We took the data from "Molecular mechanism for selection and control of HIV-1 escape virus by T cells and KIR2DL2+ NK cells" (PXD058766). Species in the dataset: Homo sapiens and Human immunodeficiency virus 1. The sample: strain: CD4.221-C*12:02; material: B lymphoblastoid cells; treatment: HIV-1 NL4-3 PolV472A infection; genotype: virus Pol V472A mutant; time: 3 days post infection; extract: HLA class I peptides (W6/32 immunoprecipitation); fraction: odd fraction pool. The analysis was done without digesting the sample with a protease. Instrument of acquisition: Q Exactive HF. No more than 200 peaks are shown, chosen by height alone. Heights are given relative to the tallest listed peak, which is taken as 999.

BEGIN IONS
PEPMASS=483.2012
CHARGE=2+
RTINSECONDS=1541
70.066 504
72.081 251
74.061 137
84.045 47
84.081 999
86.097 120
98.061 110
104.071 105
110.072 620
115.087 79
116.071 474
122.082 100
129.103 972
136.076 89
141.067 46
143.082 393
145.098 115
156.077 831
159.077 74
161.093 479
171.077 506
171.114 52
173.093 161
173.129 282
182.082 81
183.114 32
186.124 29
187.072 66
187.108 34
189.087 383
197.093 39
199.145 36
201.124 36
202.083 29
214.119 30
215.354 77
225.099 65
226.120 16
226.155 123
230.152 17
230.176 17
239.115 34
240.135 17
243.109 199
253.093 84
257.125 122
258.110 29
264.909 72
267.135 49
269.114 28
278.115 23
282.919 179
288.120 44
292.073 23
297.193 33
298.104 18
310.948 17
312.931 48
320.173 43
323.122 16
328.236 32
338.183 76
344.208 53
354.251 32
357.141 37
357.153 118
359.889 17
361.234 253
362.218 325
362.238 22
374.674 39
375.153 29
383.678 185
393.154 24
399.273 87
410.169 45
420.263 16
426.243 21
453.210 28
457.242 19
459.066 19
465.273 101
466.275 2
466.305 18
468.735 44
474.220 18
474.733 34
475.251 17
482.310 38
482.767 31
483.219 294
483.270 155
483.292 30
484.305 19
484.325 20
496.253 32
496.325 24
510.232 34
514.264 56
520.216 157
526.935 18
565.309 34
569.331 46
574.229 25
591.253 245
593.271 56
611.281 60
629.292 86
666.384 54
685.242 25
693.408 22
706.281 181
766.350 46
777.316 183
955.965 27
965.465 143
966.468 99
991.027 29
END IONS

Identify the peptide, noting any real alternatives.
STADAYNSH
Confidence: very high, 99%

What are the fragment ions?
y1	156.077
y2	243.109
y3	357.153
y4	520.216
y5	591.253
y6	706.281
y7	777.316
b2	189.087
b4	375.153
y2-H2O	225.099
y5-NH3	574.229
b2-H2O	171.077
b4-H2O	357.141
a2	161.093
ADA internal	258.110
TAD internal	288.120
imm. T	74.061
imm. H	110.072
imm. Y	136.076